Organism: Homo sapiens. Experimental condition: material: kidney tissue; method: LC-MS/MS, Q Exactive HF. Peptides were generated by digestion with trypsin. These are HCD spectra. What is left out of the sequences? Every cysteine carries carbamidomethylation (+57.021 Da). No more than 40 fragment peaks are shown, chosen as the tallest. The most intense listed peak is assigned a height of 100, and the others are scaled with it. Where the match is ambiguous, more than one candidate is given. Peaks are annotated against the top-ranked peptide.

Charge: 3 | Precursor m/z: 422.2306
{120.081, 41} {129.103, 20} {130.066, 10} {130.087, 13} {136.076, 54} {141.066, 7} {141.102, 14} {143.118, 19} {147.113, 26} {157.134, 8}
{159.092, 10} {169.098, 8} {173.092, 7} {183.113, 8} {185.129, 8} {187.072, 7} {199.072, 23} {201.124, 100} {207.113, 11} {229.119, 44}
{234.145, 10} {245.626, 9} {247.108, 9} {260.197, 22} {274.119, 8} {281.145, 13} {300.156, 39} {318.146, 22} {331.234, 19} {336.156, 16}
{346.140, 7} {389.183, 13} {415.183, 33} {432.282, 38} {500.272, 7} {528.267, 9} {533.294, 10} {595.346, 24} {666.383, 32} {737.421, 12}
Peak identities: 147.113 (y(1)), 260.197 (y(2)), 331.234 (y(3)), 432.282 (y(4)), 595.346 (y(5)), 666.383 (y(6)), 737.421 (y(7)), 229.119 (b(2)), 300.156 (b(3)), 415.183 (b(4)), 528.267 (b(5)), 129.103 (y(1)-H2O), 130.087 (y(1)-NH3), 201.124 (a(2)), 500.272 (a(5)), 157.134 (internal LA-CO), 173.092 (internal TA), 185.129 (internal LA), 187.072 (internal AD), 318.146 (internal AYT-H2O), 336.156 (internal AYT), 136.076 (Imm-Y)
Proposed sequence: DLADLAAYTALK (secure)
Modifications: none | Molecular formula: C57H93N13O19 | Calculated monoisotopic mass: 1263.6711 Da | Precursor error: -0.9 ppm | Share of listed intensity explained: 71% | Bond coverage: 10 of 11 | From protein: Laminin subunit alpha-5 (LAMA5, O15230) | Protein positions: 2752-2763 | Taxon: Homo sapiens | Neutral mass: 1263.670 Da | Order not shown by the fragments: D1-L2